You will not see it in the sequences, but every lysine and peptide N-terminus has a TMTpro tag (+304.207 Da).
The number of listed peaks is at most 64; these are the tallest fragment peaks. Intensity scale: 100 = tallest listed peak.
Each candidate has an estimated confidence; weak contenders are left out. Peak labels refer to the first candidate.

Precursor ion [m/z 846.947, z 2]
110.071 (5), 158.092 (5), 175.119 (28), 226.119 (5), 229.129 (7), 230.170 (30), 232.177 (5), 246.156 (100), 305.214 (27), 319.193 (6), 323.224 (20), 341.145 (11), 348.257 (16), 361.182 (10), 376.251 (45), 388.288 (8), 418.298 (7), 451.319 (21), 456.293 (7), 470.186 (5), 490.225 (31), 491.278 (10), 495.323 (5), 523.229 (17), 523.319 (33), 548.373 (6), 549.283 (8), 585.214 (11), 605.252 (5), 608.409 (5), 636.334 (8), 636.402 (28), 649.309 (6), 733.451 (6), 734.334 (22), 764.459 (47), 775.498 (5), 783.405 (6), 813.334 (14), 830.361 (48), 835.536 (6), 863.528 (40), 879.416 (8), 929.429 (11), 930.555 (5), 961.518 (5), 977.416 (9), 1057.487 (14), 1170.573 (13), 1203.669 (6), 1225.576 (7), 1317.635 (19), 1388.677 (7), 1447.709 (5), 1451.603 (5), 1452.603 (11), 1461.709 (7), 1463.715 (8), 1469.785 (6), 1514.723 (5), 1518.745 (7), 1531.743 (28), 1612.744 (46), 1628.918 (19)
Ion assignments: 175.119 (y(1)) | 246.156 (y(2)) | 361.182 (y(3)) | 490.225 (y(4)) | 605.252 (y(5)) | 830.361 (y(7)) | 929.429 (y(8)) | 1057.487 (y(9)) | 1170.573 (y(10)) | 1317.635 (y(11)) | 376.251 (b(1)) | 523.319 (b(2)) | 636.402 (b(3)) | 764.459 (b(4)) | 863.528 (b(5)) | 1203.669 (b(8)) | 158.092 (y(1)-NH3) | 229.129 (y(2)-NH3) | 813.334 (y(7)-NH3) | 348.257 (a(1)) | 495.323 (a(2)) | 608.409 (a(3)) | 835.536 (a(5)) | 226.119 (int PQ) | 341.145 (int PQD) | 470.186 (int PQDE) | 585.214 (int PQDED) | 305.214 (whole tag)
Assignment: AFIQVPQDEDAR - 99%
PTMs: only the fixed ones | Molecular formula: C68[13C]7H118N18[15N]2O24 | Calculated mass: 1691.8803 Da | Matched intensity: 60% | Bond coverage: 10 of 11 | Species: Mus musculus | Neutral mass: 1691.879 Da | Termini: one end was not made by the enzyme

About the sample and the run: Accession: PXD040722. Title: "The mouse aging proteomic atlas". The material is from Mus musculus. Proteins were cut into peptides with trypsin. The experiment used Orbitrap Fusion Lumos as its mass spectrometer.